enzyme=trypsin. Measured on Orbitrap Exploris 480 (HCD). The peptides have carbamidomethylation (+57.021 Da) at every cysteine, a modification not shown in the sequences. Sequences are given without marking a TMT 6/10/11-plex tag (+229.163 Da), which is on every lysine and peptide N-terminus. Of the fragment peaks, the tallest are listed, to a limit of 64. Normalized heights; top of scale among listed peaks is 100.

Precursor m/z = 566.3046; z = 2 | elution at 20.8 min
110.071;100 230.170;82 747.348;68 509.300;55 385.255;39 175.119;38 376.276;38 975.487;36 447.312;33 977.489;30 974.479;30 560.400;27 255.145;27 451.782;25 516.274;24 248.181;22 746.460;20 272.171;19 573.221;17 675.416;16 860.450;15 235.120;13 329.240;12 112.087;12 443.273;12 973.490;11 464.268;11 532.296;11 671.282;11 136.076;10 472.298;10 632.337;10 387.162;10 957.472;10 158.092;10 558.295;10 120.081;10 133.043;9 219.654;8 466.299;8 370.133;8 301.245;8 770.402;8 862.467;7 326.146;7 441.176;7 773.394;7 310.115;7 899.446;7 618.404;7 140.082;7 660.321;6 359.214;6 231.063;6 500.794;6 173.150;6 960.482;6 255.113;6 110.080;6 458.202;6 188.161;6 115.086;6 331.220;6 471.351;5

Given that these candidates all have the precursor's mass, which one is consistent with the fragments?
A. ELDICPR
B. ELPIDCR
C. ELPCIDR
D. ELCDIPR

D fits best. Count of matched b and y ions: 8 for A, 6 for B, 6 for C and 11 for D.

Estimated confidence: 98%
Peak annotations: {"112.087": "imm. R-NH3", "133.043": "imm. C(cam)", "158.092": "y1-NH3", "175.119": "y1", "230.170": "cleaved tag", "255.145": "y2-NH3", "272.171": "y2", "331.220": "a1", "359.214": "b1", "385.255": "y3", "472.298": "b2", "632.337": "b3", "660.321": "y5", "747.348": "b4", "773.394": "y6", "860.450": "b5", "957.472": "b6"}